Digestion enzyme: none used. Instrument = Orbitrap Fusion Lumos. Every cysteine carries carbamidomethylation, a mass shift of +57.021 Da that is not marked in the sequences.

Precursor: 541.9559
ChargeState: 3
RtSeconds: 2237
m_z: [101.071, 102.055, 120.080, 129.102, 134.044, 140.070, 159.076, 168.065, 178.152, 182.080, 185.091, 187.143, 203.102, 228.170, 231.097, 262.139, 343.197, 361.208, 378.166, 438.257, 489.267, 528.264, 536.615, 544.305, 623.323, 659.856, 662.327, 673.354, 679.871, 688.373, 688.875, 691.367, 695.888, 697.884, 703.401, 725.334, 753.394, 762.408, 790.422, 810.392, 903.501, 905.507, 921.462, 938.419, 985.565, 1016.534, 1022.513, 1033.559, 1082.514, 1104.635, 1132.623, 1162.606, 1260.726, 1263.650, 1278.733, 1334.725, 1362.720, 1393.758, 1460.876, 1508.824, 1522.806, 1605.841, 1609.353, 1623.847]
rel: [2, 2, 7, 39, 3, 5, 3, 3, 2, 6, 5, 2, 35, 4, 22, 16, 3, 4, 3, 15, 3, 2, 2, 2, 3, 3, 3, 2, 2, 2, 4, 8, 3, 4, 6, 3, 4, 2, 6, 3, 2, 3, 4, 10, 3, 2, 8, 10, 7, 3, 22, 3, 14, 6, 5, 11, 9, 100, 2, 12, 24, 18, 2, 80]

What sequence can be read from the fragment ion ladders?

The neutral mass is 1622.846 Da for the 3+ precursor at m/z 541.9559.

Start at 19.018 (water plus a proton) and follow the y series from the C-terminus:
y1 134.044: +115.026 = D
y2 262.139: +128.095 = K
y3 361.208: +99.069 = V
y4 489.267: +128.059 = Q
y6 703.401: +214.134 = a gap (could be L/I + T, in either order)
y? 1393.758: +690.357 = an unread stretch
y? 1522.806: +129.048 = E
Spacing between the final y ion and MH+: 101.05 = T

Reading the b ions from the N-terminus, with a proton (1.007) as the start:
b2 231.097: +230.090 = a gap (could be E + T, or M + V, in either order)
b3 378.166: +147.069 = F
b5 662.327: +284.161 = a gap (could be Q + R, in either order)
b7 921.462: +259.135 = a gap (could be K + M, in either order)
b8 1022.513: +101.051 = T
b10 1263.650: +241.137 = a gap (could be L/I + Q, in either order)
b11 1362.720: +99.070 = V
Between the last b ion and the whole peptide (MH+ - H2O): 243.12 = a gap (could be D + K, or R + S, in either order)

Joining the ladders at b 1022.513 and y 489.267: 113.08 = L/I

Together the steps give TEF[284.161][259.135]TLQVKD, with each open stretch written as its mass. Leu and Ile weigh the same, so both are written L.

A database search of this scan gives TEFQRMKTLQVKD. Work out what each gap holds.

284.161 = QR (calculated 284.160)
259.135 = MK (calculated 259.135)
Peptide mass: 1622.845 Da (calculated).

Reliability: 0.99
Marked peaks:
| m/z | ion |
|---|---|
| 1393.758 | y11 |
| 1623.847 | prec |
| 203.102 | a2 |
| 1522.806 | y12 |
| 231.097 | b2 |
| 262.139 | y2 |
| 1334.725 | a11 |
| 1362.720 | b11 |
| 1022.513 | b8 |
| 120.080 | imm(F) |
| 1263.650 | b10 |
| 703.401 | y6 |
| 921.462 | b7 |
| 688.875 | y11-17^2 |
| 228.170 | internal VK |
| 361.208 | y3 |
| 753.394 | y12-17^2 |
| 489.267 | y4 |
| 343.197 | y3-18 |
| 134.044 | y1 |
| 662.327 | b5 |
| 623.323 | b10-18^2 |
| 378.166 | b3 |
| 101.071 | imm(Q) |
| 673.354 | b11-17^2 |
| 544.305 | internal QRMK |
| 102.055 | imm(E) |
| 688.373 | y11-18^2 |